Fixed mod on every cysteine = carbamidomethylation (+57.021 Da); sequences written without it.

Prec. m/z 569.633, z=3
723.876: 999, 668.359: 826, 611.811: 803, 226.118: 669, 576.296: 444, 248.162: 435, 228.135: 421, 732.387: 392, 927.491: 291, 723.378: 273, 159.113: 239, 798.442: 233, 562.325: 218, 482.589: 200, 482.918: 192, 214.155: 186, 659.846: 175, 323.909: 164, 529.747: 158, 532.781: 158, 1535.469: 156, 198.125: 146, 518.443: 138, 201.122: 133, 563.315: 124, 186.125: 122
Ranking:
#1 GSVQIASHEHVSNITK, probability 99%
Mods: none; Theoretical neutral mass: 1705.8747 Da; Cleavages seen: 9 of 15; Measured neutral mass: 1705.877 Da; Residues whose order the peaks leave open: G1-V3, H10-V11, S12-I14, T15-K16
Ions assigned: 723.876 [y13-NH3^2+]; 668.359 [y12^2+]; 611.811 [y11^2+]; 226.118 [b3-H2O]; 576.296 [y10^2+]; 248.162 [y2]; 228.135 [int. VQ]; 732.387 [y13^2+]; 927.491 [y8]; 723.378 [y13-H2O^2+]; 798.442 [y7]; 562.325 [y5]; 659.846 [y12-NH3^2+]; 532.781 [y9^2+]

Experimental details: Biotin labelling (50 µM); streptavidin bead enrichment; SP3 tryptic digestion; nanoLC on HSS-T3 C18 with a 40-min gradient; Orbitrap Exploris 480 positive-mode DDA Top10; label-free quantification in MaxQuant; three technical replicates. Sample details: organism: Plasmodium falciparum; strain: NF54; extract: streptavidin pull-down of biotinylated proteins; method: nanoLC-MS/MS Orbitrap Exploris 480 DDA positive mode. Enzyme: trypsin. Fragmentation type: HCD.